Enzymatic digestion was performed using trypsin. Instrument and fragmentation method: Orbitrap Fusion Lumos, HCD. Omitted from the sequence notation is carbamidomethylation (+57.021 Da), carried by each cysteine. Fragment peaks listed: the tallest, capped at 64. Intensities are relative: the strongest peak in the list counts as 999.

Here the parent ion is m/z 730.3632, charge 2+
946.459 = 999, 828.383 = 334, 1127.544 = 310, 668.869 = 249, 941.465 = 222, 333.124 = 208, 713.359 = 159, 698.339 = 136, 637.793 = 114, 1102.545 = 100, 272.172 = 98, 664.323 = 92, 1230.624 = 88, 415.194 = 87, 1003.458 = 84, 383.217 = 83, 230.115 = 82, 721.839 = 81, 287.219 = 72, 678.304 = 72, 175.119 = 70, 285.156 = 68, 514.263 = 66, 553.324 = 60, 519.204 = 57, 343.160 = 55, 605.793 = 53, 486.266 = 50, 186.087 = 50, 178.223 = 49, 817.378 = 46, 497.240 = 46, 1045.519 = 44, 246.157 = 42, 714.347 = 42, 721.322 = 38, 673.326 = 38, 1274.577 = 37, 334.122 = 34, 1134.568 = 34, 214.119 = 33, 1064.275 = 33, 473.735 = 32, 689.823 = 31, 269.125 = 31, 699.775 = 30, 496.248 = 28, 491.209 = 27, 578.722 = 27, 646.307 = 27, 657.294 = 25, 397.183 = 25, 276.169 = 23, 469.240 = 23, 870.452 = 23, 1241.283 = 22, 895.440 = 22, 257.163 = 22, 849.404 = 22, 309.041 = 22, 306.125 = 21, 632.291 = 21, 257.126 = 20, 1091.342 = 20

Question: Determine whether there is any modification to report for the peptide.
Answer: No modification to report.

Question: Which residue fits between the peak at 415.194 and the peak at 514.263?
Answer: The two peaks differ by 99.069; this matches valine (V), residue mass 99.068.

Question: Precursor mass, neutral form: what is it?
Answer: Result 1458.712 Da; calc: (m/z − 1.00728) × 2.

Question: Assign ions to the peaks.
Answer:
175.119 → y1
664.323 → y5
849.404 → y7
946.459 → y8
473.735 → y8^2
1045.519 → y9
1102.545 → y10
230.115 → b2
415.194 → b4
514.263 → b5
397.183 → b4-H2O
496.248 → b5-H2O
497.240 → b5-NH3
486.266 → a5
721.839 → prec-NH3^2
285.156 → QGV internal

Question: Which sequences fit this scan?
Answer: TQQGVPGQPMNFR
Conf.: 99%

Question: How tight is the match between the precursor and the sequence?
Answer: Calculation gives m/z 730.3592, hence an error of +5.5 ppm.

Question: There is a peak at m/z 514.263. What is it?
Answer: m/z 514.263 is due to b5, that is, the first 5 residues (TQQGV), charge 1+.

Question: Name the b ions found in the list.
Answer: b2, b4 and b5.

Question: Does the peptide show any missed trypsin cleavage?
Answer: Zero.